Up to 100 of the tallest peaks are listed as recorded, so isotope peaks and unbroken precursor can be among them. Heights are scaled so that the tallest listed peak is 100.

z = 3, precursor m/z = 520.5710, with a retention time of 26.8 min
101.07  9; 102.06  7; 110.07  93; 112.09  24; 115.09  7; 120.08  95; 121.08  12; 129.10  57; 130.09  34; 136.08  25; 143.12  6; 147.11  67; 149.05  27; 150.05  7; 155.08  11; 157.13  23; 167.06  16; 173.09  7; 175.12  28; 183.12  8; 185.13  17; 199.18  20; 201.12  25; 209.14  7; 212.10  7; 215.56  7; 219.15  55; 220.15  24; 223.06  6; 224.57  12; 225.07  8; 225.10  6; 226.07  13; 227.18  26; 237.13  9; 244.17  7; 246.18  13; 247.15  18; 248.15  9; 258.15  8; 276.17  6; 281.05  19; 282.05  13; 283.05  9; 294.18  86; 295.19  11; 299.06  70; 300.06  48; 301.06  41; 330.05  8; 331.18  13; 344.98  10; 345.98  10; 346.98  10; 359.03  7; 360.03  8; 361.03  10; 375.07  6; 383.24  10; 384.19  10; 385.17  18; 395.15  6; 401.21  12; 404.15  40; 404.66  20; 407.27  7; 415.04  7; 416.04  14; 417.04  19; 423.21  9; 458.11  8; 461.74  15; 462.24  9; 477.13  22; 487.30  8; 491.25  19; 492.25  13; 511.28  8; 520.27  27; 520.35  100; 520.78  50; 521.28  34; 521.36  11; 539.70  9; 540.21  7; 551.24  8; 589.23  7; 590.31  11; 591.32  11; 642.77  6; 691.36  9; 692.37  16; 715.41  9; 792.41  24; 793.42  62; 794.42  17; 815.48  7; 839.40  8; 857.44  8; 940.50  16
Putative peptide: no reliable match

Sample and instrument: Organism: Homo sapiens. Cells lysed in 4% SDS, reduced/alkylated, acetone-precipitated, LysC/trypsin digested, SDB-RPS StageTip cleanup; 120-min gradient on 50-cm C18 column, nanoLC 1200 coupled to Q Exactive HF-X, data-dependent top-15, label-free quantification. Conditions of this sample: strain: U-2 OS; material: cells. Cleavage enzyme: trypsin. The spectra were recorded with HCD fragmentation.